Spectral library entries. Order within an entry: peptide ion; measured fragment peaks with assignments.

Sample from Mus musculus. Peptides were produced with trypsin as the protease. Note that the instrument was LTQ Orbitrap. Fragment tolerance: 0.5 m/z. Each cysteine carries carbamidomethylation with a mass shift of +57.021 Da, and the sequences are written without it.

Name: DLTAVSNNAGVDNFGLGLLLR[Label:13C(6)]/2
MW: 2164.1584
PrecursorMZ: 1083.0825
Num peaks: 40
407.39 15 y3
577.45 35 y5
656.33 9
747.57 46 y7
871.26 61
886.22 20 b9
894.21 12 y8
910.14 10
918.42 13 y18(2+)
968.89 11 y19(2+)
969.68 9
1007.36 11
1008.47 27 y9
1024.41 10 b11-18
1025.42 29 b11-17 or y20(2+)
1039.36 22
1040.47 32
1042.33 25 b11
1043.53 9 b11 13C
1056.77 10
1064.89 31
1065.69 100
1066.66 27
1123.57 58 y10
1124.54 15 y10 13C
1157.48 11 b12
1222.72 11 y11
1279.69 52 y12
1350.62 31 y13
1401.49 13 b14-17
1418.39 24 b14
1419.50 13 b14 13C
1464.52 20 y14
1571.46 9 b16-17
1578.79 12 y15
1588.51 9 b16
1665.81 36 y16
1666.87 10 y16 13C
1758.85 22 b18
1984.78 13 b20
How sure: confident, 99%

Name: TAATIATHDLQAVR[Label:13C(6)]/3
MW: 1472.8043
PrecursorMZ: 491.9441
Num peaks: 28
145.29 2
173.15 5 b2
244.18 2
345.20 1
351.32 2
422.63 2
428.68 5
440.11 2
458.19 1
471.40 1
473.29 5 y8(2+)
477.75 1
479.32 5 y4
480.08 6
483.03 1
508.83 12 y9(2+)
562.13 2
565.38 11 y10(2+)
611.25 2
611.99 2
615.75 17 y11(2+)
616.37 3
642.41 18 y12-18(2+)
649.80 2
651.35 100 y12(2+)
677.77 1
686.67 3
707.36 1
How sure: confident, 99%

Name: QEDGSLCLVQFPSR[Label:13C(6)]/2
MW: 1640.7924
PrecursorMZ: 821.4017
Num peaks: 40
278.37 5
365.23 17 y3
413.45 5
414.13 7
500.27 9 b5-17
512.18 36 y4
572.21 7
593.20 8
594.32 6
595.21 7
640.36 45 y5
662.43 20
663.48 7
685.39 5
706.19 5
739.42 18 y6
777.33 20
778.32 24
794.82 6
799.69 6
802.67 18
803.56 43
804.48 8
811.43 19
812.39 100 prec-18(2+)
852.54 8 y7
903.34 5 b8
985.12 18
1002.19 8 b9
1012.03 6
1012.67 22 y8
1022.42 8
1050.35 7
1112.25 8
1130.36 8 b10
1212.55 5 y10
1259.50 11 b11-18
1260.32 16
1277.58 6 b11
1391.42 5
How sure: confident, 99%

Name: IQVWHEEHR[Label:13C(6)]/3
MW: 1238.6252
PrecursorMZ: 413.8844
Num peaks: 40
225.19 7
242.24 11 b2
243.16 2
295.23 2
318.14 4 y2
340.89 2
342.03 3
344.71 3
357.14 6
377.21 4
377.87 2
383.15 4
389.45 10
390.88 7
392.07 2
394.92 7
399.56 3
401.36 22
402.20 23
404.16 3
406.02 6
407.02 3
407.63 3
442.99 3
448.04 4
448.73 4
450.16 17 y6(2+)
461.75 3
490.92 2
496.98 7
498.11 47
499.52 100 y7(2+)
500.33 8
553.06 6
553.92 8
555.13 18
562.00 11
562.68 5
563.65 15 y8(2+)
576.34 3 y4
How sure: confident, 99%

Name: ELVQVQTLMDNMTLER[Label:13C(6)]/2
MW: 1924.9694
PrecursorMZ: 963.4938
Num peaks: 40
423.14 32 y3
524.43 33 y4
553.14 34
585.20 33
594.36 28
657.29 69
658.25 29
697.99 38
747.37 29
804.91 100
807.47 29
842.95 41
866.24 51
884.53 64 y7
885.39 53
893.24 53
896.45 29
911.37 62
920.52 34
937.31 52
945.65 62
946.39 44
947.47 41
954.32 29 prec-18(2+)
1015.54 95 y8
1016.44 44 y8 13C
1043.38 70
1129.04 38
1228.63 41
1229.47 79 y10
1230.68 28
1300.55 38
1357.52 28 y11
1384.36 32
1445.85 34
1456.38 32
1457.19 49
1598.50 46
1648.13 27
1727.34 32
How sure: confident, 99%